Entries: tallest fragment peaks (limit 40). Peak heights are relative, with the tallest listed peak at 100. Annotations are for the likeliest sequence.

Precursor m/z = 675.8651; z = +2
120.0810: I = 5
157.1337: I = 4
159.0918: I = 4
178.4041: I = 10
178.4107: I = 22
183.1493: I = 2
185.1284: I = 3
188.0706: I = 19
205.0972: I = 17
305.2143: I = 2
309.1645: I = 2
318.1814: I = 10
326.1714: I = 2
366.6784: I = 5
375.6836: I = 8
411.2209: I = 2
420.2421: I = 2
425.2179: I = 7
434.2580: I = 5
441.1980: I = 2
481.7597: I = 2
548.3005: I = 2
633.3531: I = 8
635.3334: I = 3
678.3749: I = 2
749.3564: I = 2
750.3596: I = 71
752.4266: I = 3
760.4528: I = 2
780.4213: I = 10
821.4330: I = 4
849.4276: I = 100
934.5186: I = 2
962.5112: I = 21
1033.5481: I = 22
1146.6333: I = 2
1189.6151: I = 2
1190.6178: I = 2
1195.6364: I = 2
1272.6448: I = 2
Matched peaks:
int(IA-CO): 157.1337
immonium W: 159.0918
int(IA): 185.1284
y1: 205.0972
whole tag: 305.2143
y2: 318.1814
b1: 434.2580
b2: 548.3005
b3: 635.3334
b4: 750.3596
a5: 821.4330
b5: 849.4276
a6: 934.5186
b6: 962.5112
b7: 1033.5481
b8: 1146.6333
Call: [TMTpro]-ENSDVIALW (confident, 99%)
Modified residues: a TMTpro tag on the N-terminus; Molecular formula: C55[13C]7H96N12[15N]2O19; Monoisotopic mass: 1349.7152 Da; Precursor mass error: +0.4 ppm; Backbone bonds with an ion: 8 of 8; Peptide ends: one end was not made by the enzyme

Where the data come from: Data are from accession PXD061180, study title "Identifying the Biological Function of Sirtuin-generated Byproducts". Sample: Homo sapiens. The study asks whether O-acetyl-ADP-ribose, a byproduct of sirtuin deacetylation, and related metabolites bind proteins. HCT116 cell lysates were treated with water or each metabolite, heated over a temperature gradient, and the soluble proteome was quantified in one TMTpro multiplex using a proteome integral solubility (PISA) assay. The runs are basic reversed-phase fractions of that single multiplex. The sample: strain: HCT116; material: cell lysate; extract: soluble fraction after 48-58 °C heat gradient; multiplexed treatments: water control, O-acetyl-ADP-ribose, ADP-ribose, nicotinamide, NAD, AMP (1 mM each). Digestion was done with trypsin. Fragment spectra were generated by HCD and measured on Orbitrap Fusion Lumos.